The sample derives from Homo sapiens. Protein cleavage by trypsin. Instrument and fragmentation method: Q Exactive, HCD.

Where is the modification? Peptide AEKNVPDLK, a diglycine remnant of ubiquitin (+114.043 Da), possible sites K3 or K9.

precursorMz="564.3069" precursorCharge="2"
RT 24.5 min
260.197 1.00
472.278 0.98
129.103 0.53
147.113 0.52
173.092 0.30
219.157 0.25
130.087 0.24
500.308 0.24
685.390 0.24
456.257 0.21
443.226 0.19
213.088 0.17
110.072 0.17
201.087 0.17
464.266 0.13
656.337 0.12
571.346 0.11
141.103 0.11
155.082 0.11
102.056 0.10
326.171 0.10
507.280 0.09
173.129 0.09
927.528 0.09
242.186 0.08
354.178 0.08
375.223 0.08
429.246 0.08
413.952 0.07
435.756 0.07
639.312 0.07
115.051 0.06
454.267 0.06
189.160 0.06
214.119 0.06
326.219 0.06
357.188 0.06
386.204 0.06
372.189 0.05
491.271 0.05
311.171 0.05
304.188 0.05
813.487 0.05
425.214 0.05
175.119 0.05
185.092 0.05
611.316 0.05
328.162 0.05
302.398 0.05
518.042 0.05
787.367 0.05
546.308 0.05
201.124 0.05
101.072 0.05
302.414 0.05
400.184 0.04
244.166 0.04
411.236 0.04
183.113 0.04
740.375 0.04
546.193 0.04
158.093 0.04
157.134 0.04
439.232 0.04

So it is K3: AEK[GG]NVPDLK. Evidence: y1 at 147.113, y2 at 260.197 and y4 at 472.278. Fits K3. Does not fit K9.

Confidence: 0.99
Fragment assignments: 102.056 (imm E); 129.103 (y1-18); 130.087 (y1-17); 147.113 (y1); 173.092 (a2); 185.092 (int. PD-28); 201.087 (b2); 213.088 (int. PD); 214.119 (int. NV); 242.186 (y2-18); 260.197 (y2); 311.171 (int. NVP); 326.171 (int. PDL); 354.178 (int. EK[GG]-18); 357.188 (int. K[GG]N); 372.189 (int. EK[GG]); 375.223 (y3); 425.214 (b3-18); 443.226 (b3); 454.267 (y4-18); 456.257 (int. K[GG]NV); 464.266 (y7(2+)); 472.278 (y4); 571.346 (y5); 639.312 (b5-17); 656.337 (b5); 685.390 (y6); 927.528 (y7)